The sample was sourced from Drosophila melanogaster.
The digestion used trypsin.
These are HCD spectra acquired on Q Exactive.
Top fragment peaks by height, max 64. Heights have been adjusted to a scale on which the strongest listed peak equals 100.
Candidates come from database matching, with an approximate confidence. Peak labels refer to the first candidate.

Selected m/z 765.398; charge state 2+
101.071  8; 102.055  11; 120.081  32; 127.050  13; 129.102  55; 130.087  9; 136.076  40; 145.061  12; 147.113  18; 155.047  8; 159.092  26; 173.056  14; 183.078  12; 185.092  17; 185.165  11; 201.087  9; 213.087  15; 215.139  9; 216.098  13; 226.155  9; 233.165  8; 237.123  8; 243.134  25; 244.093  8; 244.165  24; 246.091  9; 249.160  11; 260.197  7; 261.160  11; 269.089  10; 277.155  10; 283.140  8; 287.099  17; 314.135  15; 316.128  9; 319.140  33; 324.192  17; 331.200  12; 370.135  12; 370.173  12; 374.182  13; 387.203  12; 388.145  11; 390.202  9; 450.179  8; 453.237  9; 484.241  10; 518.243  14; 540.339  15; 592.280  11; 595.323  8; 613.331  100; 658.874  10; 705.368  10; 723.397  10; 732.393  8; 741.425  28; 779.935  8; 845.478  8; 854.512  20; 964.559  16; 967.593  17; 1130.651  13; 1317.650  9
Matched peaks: y6 at 732.393, y7 +L at 845.478, y11 at 1317.650, a2 at 185.165, immonium E at 102.055
Possible peptides:
* VIPDMELELN(+0.98)SLR: 45%
Observed mass: 1528.781 Da